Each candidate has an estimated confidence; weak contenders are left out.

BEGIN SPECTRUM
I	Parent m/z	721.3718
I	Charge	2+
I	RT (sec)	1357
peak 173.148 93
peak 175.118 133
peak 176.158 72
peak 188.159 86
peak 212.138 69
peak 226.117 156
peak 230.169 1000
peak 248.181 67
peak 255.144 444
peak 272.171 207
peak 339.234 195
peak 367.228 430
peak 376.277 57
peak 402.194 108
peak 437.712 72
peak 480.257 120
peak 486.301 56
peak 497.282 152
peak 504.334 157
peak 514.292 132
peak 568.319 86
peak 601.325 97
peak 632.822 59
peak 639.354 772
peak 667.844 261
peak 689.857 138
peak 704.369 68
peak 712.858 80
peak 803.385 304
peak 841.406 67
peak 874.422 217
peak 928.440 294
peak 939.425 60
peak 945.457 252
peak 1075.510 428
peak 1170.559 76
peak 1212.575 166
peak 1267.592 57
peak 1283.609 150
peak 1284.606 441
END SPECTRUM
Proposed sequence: (tmt)-HFSSDAAPQPR (99%)
PTMs: a TMT 6/10/11-plex tag on the N-terminus; Calculated mass: 1440.7313 Da; Error: -1.5 ppm; Share of listed intensity explained: 75%; Cleavages seen: 8 of 10; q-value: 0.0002; Organism: Mus musculus; Observed mass: 1440.729 Da; Residues whose order the peaks leave open: S4-D5, P8-Q9
Peak labels:
ion	m/z
y1	175.118
y2	272.171
y4	497.282
y5	568.319
y6	639.354
y8	841.406
y9	928.440
y10	1075.510
b1	367.228
b2	514.292
b3	601.325
b5	803.385
b5^2+	402.194
b6	874.422
b6^2+	437.712
b7	945.457
b9	1170.559
y2-NH3	255.144
y4-NH3	480.257
a1	339.234
a2	486.301
precursor-NH3^2+	712.858
int PQ	226.117
cleaved tag	230.169

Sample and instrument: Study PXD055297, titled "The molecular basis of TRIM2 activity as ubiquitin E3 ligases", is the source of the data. Organisms in this study: Homo sapiens and Mus musculus. The sample: method: TMT isobaric labelling, high pH reversed-phase fractionation, nanoLC-MS/MS DDA; fraction: fraction 7. The enzyme used for digestion was trypsin. The spectra were recorded with HCD fragmentation.